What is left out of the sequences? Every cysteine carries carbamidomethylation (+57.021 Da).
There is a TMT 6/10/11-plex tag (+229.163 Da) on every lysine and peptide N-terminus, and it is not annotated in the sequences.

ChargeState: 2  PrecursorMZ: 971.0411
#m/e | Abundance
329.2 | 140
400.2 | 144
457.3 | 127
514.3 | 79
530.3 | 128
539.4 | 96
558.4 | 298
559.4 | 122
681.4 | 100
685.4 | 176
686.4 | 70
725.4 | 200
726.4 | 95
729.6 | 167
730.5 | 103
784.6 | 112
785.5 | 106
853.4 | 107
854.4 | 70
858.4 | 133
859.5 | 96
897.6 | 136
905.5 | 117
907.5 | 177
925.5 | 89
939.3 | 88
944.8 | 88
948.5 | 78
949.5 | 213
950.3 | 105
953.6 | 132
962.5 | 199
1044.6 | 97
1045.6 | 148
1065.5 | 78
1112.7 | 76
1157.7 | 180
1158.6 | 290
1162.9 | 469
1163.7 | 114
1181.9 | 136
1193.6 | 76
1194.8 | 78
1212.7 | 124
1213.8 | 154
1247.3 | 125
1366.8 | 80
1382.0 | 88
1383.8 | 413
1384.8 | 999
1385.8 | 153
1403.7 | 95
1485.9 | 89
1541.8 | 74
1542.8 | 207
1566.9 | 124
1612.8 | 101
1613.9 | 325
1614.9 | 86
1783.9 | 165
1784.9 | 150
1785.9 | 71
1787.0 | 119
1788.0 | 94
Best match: VAGTPELSVEW(kyn)YK
Probability: 90%
Monoisotopic mass: 1940.0661 Da; Share of listed intensity explained: 42%; Bonds covered: 9 of 12; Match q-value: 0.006; Stretches of unproven order: P5-E6, S8-V9, Y12-K13
Peak annotations:
  329.2 b1
  400.2 b2
  457.3 b3
  530.3 a4
  539.4 y2
  558.4 b4
  559.4 b4 isotope
  729.6 y3
  730.5 y3 isotope
  784.6 b6
  858.4 y4
  897.6 b7
  1044.6 y6
  1065.5 b9-H2O
  1157.7 y7
  1194.8 b10-H2O
  1212.7 b10
  1366.8 y9-NH3
  1383.8 y9
  1384.8 b11-H2O
  1385.8 b11-H2O isotope
  1541.8 y11
  1612.8 y12

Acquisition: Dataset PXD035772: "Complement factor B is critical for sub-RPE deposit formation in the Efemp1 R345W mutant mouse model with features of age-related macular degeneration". In terms of species, the sample is from Mus musculus. Digested with trypsin. Spectra from Orbitrap Fusion Lumos, fragmentation method CID. Fragments were measured at unit resolution, so match them within 0.5 m/z.